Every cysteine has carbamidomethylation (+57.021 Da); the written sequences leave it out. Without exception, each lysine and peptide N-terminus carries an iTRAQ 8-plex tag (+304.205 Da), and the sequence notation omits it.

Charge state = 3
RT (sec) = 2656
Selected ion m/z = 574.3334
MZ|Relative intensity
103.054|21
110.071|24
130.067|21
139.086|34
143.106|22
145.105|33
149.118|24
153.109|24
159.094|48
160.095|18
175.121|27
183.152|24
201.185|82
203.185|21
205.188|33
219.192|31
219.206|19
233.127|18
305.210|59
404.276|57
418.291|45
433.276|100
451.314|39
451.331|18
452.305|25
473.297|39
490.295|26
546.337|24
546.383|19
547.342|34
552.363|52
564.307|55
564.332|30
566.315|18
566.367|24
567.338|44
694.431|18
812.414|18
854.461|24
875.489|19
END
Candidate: VCPLTFFTK
Confidence in the match: secure
Could also be: none in contention
Modified residues: only the fixed ones
Chemical formula: C67[13C]14H129N17[15N]2O19S
Calculated monoisotopic mass: 1719.9843 Da
Mass error: -3.5 ppm
Matched intensity: 21%
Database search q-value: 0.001
Organism: Felis catus
Order not fixed by the main ion series: P3-T5
Peak annotations: 305.210: whole tag, 404.276: b1, 564.307: b2, 552.363: y2, 451.314: y1, 875.489: b5

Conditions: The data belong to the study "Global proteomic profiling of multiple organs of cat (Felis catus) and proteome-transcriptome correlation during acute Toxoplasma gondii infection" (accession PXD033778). Biological source: Felis catus. Experimental condition: time: 7 days post-infection. Enzymatic digestion was performed using trypsin. The instrument in this experiment was TripleTOF 5600.